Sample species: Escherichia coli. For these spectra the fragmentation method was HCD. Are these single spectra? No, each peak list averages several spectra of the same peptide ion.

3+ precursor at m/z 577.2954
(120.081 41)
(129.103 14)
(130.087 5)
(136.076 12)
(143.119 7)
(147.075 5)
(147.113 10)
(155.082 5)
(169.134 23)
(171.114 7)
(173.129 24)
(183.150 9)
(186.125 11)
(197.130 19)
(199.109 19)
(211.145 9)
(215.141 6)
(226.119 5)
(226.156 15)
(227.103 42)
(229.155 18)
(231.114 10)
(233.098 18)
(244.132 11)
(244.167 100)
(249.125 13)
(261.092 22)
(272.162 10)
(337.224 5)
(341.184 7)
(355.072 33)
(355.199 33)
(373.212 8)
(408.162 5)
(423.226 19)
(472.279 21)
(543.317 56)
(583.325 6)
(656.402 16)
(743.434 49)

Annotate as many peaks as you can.
* 120.081 = imm(F)
* 129.103 = y1-18
* 130.087 = y1-17
* 143.119 = internal-AV-28
* 147.113 = y1
* 169.134 = internal-PV-28
* 171.114 = internal-AV
* 197.130 = internal-PV
* 199.109 = internal-EP-28
* 226.156 = y2-18
* 227.103 = internal-EP
* 233.098 = a2
* 244.167 = y2
* 261.092 = b2
* 272.162 = y5^2
* 355.199 = y3-18
* 373.212 = y3
* 408.162 = b3
* 472.279 = y4
* 543.317 = y5
* 656.402 = y6
* 743.434 = y7

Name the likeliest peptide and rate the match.
MEFPE(+43.99)PVISIAVEPK, probability 98%